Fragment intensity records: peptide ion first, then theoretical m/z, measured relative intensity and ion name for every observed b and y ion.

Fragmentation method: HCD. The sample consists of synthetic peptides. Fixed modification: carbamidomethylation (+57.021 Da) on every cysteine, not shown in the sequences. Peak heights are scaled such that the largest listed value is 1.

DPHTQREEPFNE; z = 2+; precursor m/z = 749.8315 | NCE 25
262.103, 0.03 y2
350.146, 0.02 b3
506.225, 0.10 y4
619.283, 0.05 b10++
643.792, 0.52 y10++
676.305, 0.05 b11++
692.318, 1.00 y11++
920.411, 0.01 y7
993.438, 0.08 b8
1048.469, 0.03 y8
1149.517, 0.08 y9
1237.560, 0.02 b10
1286.576, 0.01 y10

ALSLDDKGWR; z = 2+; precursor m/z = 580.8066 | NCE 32
175.119, 0.10 y1
185.128, 0.37 b2
272.160, 0.21 b3
331.174, 0.05 y5++
361.198, 0.03 y2
388.688, 0.09 y6++
418.220, 0.16 y3
445.230, 0.19 y7++
488.746, 0.83 y8++
500.271, 0.01 b5
545.288, 0.24 y9++
546.315, 0.38 y4
615.298, 0.01 b6
661.342, 0.26 y5
776.369, 0.57 y6
889.453, 0.24 y7
976.485, 1.00 y8
986.494, 0.02 b9
1089.569, 0.03 y9

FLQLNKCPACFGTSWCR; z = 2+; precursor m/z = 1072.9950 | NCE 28
175.119, 0.04 y1
261.160, 0.03 b2
335.150, 0.04 y2
389.218, 0.58 b3
502.302, 0.14 b4
521.229, 0.05 y3
608.261, 0.06 y4
616.345, 0.16 b5
709.309, 0.04 y5
744.440, 0.12 b6
765.326, 0.06 y12++
766.330, 0.25 y6
822.347, 0.16 y13++
878.889, 0.19 y14++
904.471, 0.53 b7
913.398, 0.14 y7
942.919, 0.23 y15++
999.461, 0.05 y16++
1241.519, 1.00 y10
1401.550, 0.55 y11
1529.645, 0.14 y12
1643.688, 0.05 y13

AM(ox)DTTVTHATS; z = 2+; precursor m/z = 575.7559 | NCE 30
106.050, 0.03 y1
207.098, 0.13 y2
219.080, 0.60 b2
334.107, 0.27 b3
415.194, 0.17 y4
435.154, 0.14 b4
437.192, 0.15 b8++
472.711, 0.13 b9++
516.241, 0.27 y5
523.235, 0.09 b10++
540.237, 0.07 y10++
615.310, 0.15 y6
716.357, 0.28 y7
817.405, 0.25 y8
932.432, 1.00 y9
944.414, 0.07 b9

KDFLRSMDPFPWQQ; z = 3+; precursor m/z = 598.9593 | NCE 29
147.076, 1.00 y1
244.129, 0.03 b2
275.135, 0.12 y2
461.214, 0.01 y3
497.245, 0.14 b8++
545.771, 0.18 b9++
558.267, 0.11 y4
619.305, 0.85 b10++
667.832, 0.47 b11++
702.840, 0.07 y11++
760.871, 0.28 b12++
776.374, 0.01 y12++
802.388, 0.02 y6
824.901, 0.30 b13++
993.482, 0.16 b8
1090.535, 0.02 b9
1237.603, 0.15 b10

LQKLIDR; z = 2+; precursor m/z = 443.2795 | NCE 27
175.119, 0.13 y1
242.150, 0.36 b2
290.146, 0.04 y2
322.708, 0.13 y5++
370.245, 0.03 b3
386.737, 0.12 y6++
403.230, 0.17 y3
483.329, 0.06 b4
516.314, 0.42 y4
596.413, 0.01 b5
644.409, 1.00 y5
711.440, 0.03 b6
772.468, 0.07 y6

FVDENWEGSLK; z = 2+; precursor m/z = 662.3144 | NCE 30
147.113, 0.12 y1
247.144, 0.22 b2
260.197, 0.05 y2
362.171, 0.09 b3
404.250, 0.16 y4
533.293, 0.12 y5
719.372, 0.14 y6
833.415, 0.18 y7
962.458, 0.15 y8
1077.485, 1.00 y9
1176.553, 0.12 y10

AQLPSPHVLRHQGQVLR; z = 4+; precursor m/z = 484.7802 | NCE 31
175.119, 0.12 y1
200.103, 0.71 b2
288.203, 0.02 y2
313.187, 0.07 b3
402.579, 0.01 y10+++
419.238, 0.03 y7++
448.265, 0.37 y11+++
480.616, 1.00 y12+++
497.289, 0.08 y8++
509.627, 0.24 y13+++
541.978, 0.77 y14+++
553.831, 0.24 y9++
572.352, 0.04 y5
579.673, 0.44 y15+++
603.365, 0.47 y10++
671.894, 0.28 y11++
700.410, 0.03 y6
720.421, 0.73 y12++
763.937, 0.48 y13++
812.463, 0.32 y14++
837.469, 0.03 y7

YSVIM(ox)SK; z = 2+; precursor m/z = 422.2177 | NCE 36
147.113, 0.24 y1
234.145, 0.65 y2
251.103, 0.24 b2
381.180, 1.00 y3
494.264, 0.47 y4
593.333, 0.18 y5
680.365, 0.24 y6

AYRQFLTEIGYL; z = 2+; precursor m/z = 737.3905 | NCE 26
132.102, 0.14 y1
295.165, 0.85 y2
352.187, 0.37 y3
390.214, 0.01 b6++
391.209, 0.07 b3
440.737, 0.04 b7++
465.271, 0.24 y4
505.259, 0.39 b8++
519.267, 0.07 b4
561.801, 0.17 b9++
590.311, 0.56 b10++
594.313, 0.06 y5
666.336, 0.12 b5
671.843, 0.11 b11++
695.361, 0.07 y6
779.420, 0.34 b6
808.445, 0.01 y7
880.468, 0.21 b7
1009.510, 0.64 b8
1122.594, 0.59 b9
1179.616, 1.00 b10
1239.673, 0.02 y10
1342.679, 0.10 b11